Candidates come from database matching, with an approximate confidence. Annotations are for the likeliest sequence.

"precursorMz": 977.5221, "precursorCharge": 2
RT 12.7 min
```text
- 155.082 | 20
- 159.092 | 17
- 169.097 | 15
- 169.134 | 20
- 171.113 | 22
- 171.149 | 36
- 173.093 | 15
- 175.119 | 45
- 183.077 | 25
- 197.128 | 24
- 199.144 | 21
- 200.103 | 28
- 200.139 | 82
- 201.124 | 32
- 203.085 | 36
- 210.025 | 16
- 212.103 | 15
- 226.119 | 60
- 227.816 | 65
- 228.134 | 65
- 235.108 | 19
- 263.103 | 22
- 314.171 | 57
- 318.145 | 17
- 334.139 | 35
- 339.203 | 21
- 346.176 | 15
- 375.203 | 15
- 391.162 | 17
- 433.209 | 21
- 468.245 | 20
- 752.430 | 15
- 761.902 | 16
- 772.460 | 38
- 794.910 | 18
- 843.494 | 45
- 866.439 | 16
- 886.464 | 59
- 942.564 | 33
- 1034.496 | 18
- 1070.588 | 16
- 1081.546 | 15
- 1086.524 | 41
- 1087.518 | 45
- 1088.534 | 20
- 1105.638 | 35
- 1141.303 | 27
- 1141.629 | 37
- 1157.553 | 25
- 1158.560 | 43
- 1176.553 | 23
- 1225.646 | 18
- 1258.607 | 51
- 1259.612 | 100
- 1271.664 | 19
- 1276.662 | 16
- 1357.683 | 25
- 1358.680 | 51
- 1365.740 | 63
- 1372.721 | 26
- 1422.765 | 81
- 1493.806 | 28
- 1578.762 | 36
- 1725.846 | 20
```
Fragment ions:
772.460	y7
843.494	y8
942.564	y9
1105.638	y10
1365.740	y12
1422.765	y13
1493.806	y14
199.144	b2
314.171	b3
1578.762	b15-NH3
171.149	a2
226.119	int(AGP)
228.134	int(VAG)
318.145	int(GPY)
334.139	int(DFA)
391.162	int(DFAG)
433.209	int(VDFA)
Best candidate: VVDFAGPYYVAGQDLLVK
Assignment confidence: confident, 99%
Calculated mass: 1953.0248 Da | Error: +2.5 ppm | Share of listed intensity explained: 34% | Bond coverage: 9 of 17

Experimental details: Sample conditions: material: bacterial colonies isolated from retail chicken meat; medium: selective agar, microaerobic, 37 °C; extract: whole-cell lysate, in-gel trypsin digest. Protein digestion was performed with trypsin. Which instrument? Orbitrap Exploris 240.